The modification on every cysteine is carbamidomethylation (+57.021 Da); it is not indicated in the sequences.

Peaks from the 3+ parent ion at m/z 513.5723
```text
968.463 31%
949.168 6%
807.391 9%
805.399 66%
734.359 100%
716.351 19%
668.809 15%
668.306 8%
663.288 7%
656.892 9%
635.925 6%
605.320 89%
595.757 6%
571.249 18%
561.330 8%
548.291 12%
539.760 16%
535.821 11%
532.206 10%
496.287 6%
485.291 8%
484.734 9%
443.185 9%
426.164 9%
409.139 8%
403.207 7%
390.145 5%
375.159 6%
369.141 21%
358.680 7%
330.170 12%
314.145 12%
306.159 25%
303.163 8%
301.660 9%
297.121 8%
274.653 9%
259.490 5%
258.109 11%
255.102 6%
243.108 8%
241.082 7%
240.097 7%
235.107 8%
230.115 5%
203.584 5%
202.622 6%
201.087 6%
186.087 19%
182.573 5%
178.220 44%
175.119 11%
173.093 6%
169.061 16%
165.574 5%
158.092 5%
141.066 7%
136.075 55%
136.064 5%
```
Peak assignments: 136.075 Y immonium; 158.092 a2+; 169.061 b2-NH3+; 173.093 int(AE-CO); 175.119 y1+; 186.087 b2+; 201.087 int(AE); 230.115 int(QE-CO); 235.107 int(YA); 240.097 int(QE-H2O); 243.108 int(NQ); 258.109 int(QE); 274.653 y3++; 297.121 b3-NH3+; 303.163 y4++; 306.159 y2+; 314.145 b3+; 358.680 y5-H2O++; 403.207 y6++; 426.164 b4-NH3+; 443.185 b4+; 484.734 y7++; 539.760 y8-H2O++; 548.291 y3+; 571.249 b5+; 605.320 y4+; 668.306 y10-H2O++; 668.809 y10-NH3++; 716.351 y5-H2O+; 734.359 y5+; 805.399 y6+; 968.463 y7+
Putative peptide: ANQEQYAEGK[GG]MR
Conf.: confident
Modified residues: a diglycine remnant of ubiquitin on K10; Calculated mass: 1537.6943 Da; Intensity explained: 73%; Cleavages seen: 10 of 11; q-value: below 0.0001; From protein: Mortality factor 4-like protein 1 (MORF4L1, Q9UBU8); Residues: 118-129; Protein's organism: Homo sapiens; Residues whose order the peaks leave open: A1-N2

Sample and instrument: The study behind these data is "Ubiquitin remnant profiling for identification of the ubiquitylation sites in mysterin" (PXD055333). The sample was prepared from Homo sapiens. Sample conditions: strain: HEK293T; material: cells; genotype: mysterin wild type overexpression; extract: K-ε-GG ubiquitin remnant peptide enrichment. Proteolysis was carried out with trypsin. Recorded with HCD fragmentation (instrument: Orbitrap Fusion Lumos).